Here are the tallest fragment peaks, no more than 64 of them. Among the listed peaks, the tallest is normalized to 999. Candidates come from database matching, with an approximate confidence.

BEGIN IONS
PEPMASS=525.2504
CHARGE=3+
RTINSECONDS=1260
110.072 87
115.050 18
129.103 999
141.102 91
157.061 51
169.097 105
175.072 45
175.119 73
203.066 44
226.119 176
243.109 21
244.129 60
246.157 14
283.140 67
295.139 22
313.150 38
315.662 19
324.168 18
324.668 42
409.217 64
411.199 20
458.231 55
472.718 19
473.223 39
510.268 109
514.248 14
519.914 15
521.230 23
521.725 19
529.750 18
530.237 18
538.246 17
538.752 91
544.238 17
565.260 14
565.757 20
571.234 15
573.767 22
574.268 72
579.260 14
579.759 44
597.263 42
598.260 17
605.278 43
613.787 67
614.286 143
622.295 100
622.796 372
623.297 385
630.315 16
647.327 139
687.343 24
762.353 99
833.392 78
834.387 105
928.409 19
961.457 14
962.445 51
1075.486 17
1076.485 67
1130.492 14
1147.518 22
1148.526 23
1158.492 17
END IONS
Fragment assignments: 175.12 [y1 +R], 246.16 [y2 +A], 409.22 [y3 +Y], 510.27 [y4 +T], 647.33 [y5 +H], 324.17 [y5++], 762.35 [y6 +D], 833.39 [y7 +A], 961.46 [y8 +Q], 1075.49 [y9 +N], 538.25 [y9++], 573.77 [y10++ +A], 622.30 [y11++ +P], 203.07 [b2 +SD], 472.72 [y8-NH3++], 565.26 [y10-NH3++], 613.79 [y11-NH3++], 313.15 [b3-H2O], 1147.52 [b11-H2O], 574.27 [b11-H2O++], 175.07 [a2], 283.14 [int(PAN)], 411.20 [int(PANQ)], 597.26 [int(PANQAD)], 110.07 [Imm-H], 565.76 [y10-NH3++ iso1], 1148.53 [b11-H2O iso1]
Candidates, best first:
1. SDKPANQADHTYAR (confidence 0.99)
Mods: none
Molecular formula: C65H100N22O24
Calculated monoisotopic mass: 1572.7281 Da
Matched intensity: 29%
Bonds covered: 12 of 13
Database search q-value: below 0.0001
Source protein: Haloalkane dehalogenase (RAM_00970, A0A9R0NQB9)

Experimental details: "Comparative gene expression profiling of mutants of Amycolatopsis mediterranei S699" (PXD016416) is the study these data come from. The sample is from Amycolatopsis mediterranei S699. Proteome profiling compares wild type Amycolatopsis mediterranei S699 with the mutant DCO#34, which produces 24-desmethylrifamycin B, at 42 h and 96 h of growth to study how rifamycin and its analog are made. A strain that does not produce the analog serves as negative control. Sample details: material: cells. The enzyme used for digestion was trypsin. Instrument: Q Exactive.